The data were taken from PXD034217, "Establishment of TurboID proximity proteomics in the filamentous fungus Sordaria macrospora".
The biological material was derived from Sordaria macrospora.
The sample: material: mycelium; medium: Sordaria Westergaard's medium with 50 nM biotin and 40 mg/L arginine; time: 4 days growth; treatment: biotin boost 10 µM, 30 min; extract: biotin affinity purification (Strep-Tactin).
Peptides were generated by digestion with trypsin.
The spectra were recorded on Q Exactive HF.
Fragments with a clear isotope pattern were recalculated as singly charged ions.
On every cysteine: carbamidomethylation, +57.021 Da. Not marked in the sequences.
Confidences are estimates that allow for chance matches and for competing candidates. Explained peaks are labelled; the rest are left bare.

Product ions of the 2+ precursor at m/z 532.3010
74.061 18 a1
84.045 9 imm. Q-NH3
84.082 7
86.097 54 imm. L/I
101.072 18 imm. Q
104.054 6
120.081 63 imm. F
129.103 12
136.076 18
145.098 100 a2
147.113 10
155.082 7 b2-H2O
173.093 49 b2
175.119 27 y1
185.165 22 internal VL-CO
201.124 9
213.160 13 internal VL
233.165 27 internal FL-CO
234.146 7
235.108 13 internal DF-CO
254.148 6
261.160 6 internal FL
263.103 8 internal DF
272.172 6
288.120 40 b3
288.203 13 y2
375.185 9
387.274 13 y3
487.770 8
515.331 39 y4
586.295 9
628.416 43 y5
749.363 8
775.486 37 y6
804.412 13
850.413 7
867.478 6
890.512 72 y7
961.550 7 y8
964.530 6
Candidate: TADFLQVLR at M+1 (prob. 0.90); alternatively VPGVFIEFR (prob. 0.05)
The evidence is split between these peptides.
Explained intensity: 83% | Bonds covered: 8 of 8 | Neutral mass: 1062.587 Da (M+1 peak) | Residues the ladder does not order: none